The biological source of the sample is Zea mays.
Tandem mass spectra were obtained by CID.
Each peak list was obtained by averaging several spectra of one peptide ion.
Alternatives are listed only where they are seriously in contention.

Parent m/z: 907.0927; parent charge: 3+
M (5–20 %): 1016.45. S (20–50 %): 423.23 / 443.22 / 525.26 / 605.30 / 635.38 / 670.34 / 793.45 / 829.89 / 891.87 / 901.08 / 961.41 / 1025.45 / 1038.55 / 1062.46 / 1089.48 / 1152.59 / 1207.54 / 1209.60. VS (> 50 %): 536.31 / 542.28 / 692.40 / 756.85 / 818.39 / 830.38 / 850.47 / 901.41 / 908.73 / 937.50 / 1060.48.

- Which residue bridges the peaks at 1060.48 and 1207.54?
  Observed difference: 147.06. Matching residue: phenylalanine (F). Residue mass: 147.07.

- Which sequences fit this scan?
  GTAVNVQC[+57.0215]MVFGN[+0.9840]MGNTSGTGVLFTR - 99%

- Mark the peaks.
  423.23 → y3+
443.22 → b5+
525.26 → b6-NH3+
536.31 → y4+
542.28 → b6+
605.30 → y12++
635.38 → y5+
670.34 → b7+
692.40 → y6+
756.85 → y15++
793.45 → y7+
850.47 → y8+
901.08 → prec-H2O+++
901.41 → prec-NH3+++
937.50 → y9+
961.41 → b9+
1016.45 → y19-H2O++
1025.45 → y19++
1038.55 → y10+
1060.48 → b10+
1089.48 → y20++
1152.59 → y11+
1207.54 → b11+
1209.60 → y12+

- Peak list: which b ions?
  b5, b6, b7, b9, b10 and b11.